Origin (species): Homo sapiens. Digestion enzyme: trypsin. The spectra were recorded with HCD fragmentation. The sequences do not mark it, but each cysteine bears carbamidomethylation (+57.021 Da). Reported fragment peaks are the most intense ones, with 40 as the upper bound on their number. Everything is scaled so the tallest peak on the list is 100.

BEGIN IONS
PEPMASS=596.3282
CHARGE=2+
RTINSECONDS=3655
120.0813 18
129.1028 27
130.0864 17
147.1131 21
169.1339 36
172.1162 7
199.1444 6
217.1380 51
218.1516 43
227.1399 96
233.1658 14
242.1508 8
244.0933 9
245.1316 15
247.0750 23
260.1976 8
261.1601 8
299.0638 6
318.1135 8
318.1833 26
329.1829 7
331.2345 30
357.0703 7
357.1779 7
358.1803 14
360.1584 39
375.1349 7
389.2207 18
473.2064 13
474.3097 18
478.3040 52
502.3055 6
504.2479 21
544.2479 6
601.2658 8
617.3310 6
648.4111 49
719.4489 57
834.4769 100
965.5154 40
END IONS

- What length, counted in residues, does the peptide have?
  It has 11 residues.

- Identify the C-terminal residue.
  Lysine (K).

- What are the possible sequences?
  [Acetyl]-AIMDAGIFIAK
Estimated confidence: 0.99

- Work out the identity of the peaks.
  - y8, 834.4769
- b2, 227.1399
- y7, 719.4489
- y4, 478.3040
- internal-IM-CO, 217.1380
- y6, 648.4111
- y2, 218.1516
- y9, 965.5154
- internal-IMD, 360.1584
- y3, 331.2345
- y1-H2O, 129.1028
- internal-GIF, 318.1833
- internal-MD, 247.0750
- y1, 147.1131
- immonium F, 120.0813
- internal-AGIF, 389.2207
- y1-NH3, 130.0864
- internal-IM, 245.1316
- b3, 358.1803
- internal-IF-CO, 233.1658
- b4, 473.2064
- internal-DAG, 244.0933
- internal-AGI, 242.1508
- b6, 601.2658
- internal-MDA, 318.1135
- internal-IF, 261.1601
- internal-DAGI, 357.1779
- internal-MDAG, 375.1349
- a2, 199.1444
- b5, 544.2479

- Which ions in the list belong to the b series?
  b2, b3, b4, b5 and b6.

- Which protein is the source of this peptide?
  Phosphatidylinositol-3-phosphate phosphatase MTMR7 (MTMR7, Q9Y216), residues 315 to 325.